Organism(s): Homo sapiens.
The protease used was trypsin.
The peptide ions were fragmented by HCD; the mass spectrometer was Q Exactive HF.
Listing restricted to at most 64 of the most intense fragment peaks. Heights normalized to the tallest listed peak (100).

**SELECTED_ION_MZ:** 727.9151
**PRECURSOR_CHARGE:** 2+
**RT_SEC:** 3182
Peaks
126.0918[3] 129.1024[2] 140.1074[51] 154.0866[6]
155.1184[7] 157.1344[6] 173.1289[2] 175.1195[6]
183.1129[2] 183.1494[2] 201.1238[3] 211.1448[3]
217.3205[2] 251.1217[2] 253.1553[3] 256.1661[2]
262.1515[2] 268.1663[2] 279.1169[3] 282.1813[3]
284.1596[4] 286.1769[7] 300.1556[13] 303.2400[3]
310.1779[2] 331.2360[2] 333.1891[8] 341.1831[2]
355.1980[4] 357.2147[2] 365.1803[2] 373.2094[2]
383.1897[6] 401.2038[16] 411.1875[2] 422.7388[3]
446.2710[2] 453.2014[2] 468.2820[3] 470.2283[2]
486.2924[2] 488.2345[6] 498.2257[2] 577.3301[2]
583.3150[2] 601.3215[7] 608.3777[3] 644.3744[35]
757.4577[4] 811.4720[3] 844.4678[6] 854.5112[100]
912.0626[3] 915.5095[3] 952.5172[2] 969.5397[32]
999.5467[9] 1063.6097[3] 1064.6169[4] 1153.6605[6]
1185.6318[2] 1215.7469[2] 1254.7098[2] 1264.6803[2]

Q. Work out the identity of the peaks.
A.
y1 175.1195
y2 262.1515
y3 333.1891
y4 446.2710
y6 644.3744
y7 757.4577
y8 854.5112
y9 969.5397
y10 1153.6605
y10 2+ 577.3301
y11 1254.7098
b2 201.1238
b4 486.2924
b5 601.3215
y9-NH3 952.5172
b2-H2O 183.1129
b3-H2O 284.1596
b4-H2O 468.2820
b5-H2O 583.3150
a2 173.1289
int. PL-CO 183.1494
int. PL 211.1448
int. TK[Propionyl]-H2O 268.1663
int. TK[Propionyl] 286.1769
int. K[Propionyl]D 300.1556
int. STK[Propionyl]-H2O 355.1980
int. STK[Propionyl] 373.2094
int. TK[Propionyl]D 401.2038
int. STK[Propionyl]D 488.2345

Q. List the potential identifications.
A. LSTK[Propionyl]DPLPTIASR (prob. 90%)

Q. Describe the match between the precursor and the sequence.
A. Calculated m/z: 727.9143; error: +1.1 ppm.

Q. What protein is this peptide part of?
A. Large ribosomal subunit protein mL37 (MRPL37, Q9BZE1), residues 230 to 242.

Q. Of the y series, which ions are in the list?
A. y1, y2, y3, y4, y6, y7, y8, y9, y10 and y11.

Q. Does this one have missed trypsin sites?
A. It has none.